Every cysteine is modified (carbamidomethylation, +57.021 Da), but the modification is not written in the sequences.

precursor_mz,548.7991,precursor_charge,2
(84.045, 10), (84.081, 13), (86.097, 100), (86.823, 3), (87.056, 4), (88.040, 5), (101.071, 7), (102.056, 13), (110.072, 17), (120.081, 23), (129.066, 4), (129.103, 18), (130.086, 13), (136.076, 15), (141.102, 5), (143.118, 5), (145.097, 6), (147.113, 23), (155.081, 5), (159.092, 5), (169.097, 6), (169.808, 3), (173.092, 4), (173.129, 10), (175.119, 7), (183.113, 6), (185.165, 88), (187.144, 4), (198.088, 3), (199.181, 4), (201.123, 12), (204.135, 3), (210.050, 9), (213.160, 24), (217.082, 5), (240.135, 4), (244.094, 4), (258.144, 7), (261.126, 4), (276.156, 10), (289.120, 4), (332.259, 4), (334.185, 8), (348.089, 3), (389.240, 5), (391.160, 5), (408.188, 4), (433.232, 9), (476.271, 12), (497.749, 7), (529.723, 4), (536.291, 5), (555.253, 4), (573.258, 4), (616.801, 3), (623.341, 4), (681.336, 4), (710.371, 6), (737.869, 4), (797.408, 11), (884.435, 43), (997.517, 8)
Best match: VLSSSFSLEK (confidence 99%)
Modified residues: none | Precursor error: +2.2 ppm | Cleavages seen: 9 of 9 | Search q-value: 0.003 | Source protein: Ig-like domain-containing protein (mrps-27, G5ECC9) | Organism: Caenorhabditis elegans | Order not fixed by the main ion series: none
Annotation:
(84.045, 10) (imm(E-H2O)), (84.081, 13) (imm(K-NH3)), (86.097, 100) (imm(L/I)), (86.823, 3) (?), (87.056, 4) (?), (88.040, 5) (?), (101.071, 7) (?), (102.056, 13) (imm(E)), (110.072, 17) (?), (120.081, 23) (imm(F)), (129.066, 4) (?), (129.103, 18) (y1-H2O), (130.086, 13) (y1-NH3), (136.076, 15) (?), (141.102, 5) (?), (143.118, 5) (?), (145.097, 6) (?), (147.113, 23) (y1), (155.081, 5) (?), (159.092, 5) (?), (169.097, 6) (?), (169.808, 3) (?), (173.092, 4) (?), (173.129, 10) (internal-LS-CO), (175.119, 7) (?), (183.113, 6) (internal-LS-H2O), (185.165, 88) (a2), (187.144, 4) (?), (198.088, 3) (?), (199.181, 4) (?), (201.123, 12) (internal-LS), (204.135, 3) (?), (210.050, 9) (?), (213.160, 24) (b2), (217.082, 5) (?), (240.135, 4) (?), (244.094, 4) (?), (258.144, 7) (y2-H2O), (261.126, 4) (?), (276.156, 10) (y2), (289.120, 4) (?), (332.259, 4) (?), (334.185, 8) (?), (348.089, 3) (?), (389.240, 5) (y3), (391.160, 5) (?), (408.188, 4) (?), (433.232, 9) (?), (476.271, 12) (y4), (497.749, 7) (?), (529.723, 4) (?), (536.291, 5) (?), (555.253, 4) (?), (573.258, 4) (?), (616.801, 3) (?), (623.341, 4) (y5), (681.336, 4) (?), (710.371, 6) (y6), (737.869, 4) (?), (797.408, 11) (y7), (884.435, 43) (y8), (997.517, 8) (y9)

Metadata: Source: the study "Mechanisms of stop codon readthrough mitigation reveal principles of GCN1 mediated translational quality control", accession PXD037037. The study covers Caenorhabditis elegans and Homo sapiens. Protein digestion was performed with trypsin. Recorded with HCD fragmentation (instrument: Q Exactive HF).